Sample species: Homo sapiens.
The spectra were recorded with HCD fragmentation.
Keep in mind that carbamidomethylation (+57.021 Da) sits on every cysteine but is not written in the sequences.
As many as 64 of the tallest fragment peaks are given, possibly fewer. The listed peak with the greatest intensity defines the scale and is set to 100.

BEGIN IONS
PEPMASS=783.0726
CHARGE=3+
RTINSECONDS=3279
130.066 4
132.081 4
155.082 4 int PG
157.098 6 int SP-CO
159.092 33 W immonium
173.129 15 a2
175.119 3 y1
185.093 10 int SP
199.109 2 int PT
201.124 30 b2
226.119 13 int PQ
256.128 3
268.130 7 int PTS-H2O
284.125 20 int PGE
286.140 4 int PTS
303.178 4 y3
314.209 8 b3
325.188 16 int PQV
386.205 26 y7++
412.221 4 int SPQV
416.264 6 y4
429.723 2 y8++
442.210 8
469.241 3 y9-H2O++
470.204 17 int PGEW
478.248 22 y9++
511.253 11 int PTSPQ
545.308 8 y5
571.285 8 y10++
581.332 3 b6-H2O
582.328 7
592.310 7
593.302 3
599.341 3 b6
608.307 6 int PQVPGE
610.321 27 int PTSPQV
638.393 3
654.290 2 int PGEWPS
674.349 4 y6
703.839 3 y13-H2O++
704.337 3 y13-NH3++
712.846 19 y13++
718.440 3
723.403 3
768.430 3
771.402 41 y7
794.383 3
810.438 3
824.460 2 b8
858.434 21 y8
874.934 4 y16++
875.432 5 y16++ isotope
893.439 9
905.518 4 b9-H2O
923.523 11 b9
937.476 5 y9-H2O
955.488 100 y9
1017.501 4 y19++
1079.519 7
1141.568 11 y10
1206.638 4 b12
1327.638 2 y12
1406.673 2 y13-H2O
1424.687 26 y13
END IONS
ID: SLIPTSPQVPGEWPSPEELGAR (0.99)
Chemical formula: C105H163N27O34; Precursor error: +4.4 ppm; Intensity explained: 90%; Cleavages seen: 15 of 21; Organism: Homo sapiens; Order not shown by the fragments: S1-L2, P4-S6, P7-Q8, G11-E12, G20-A21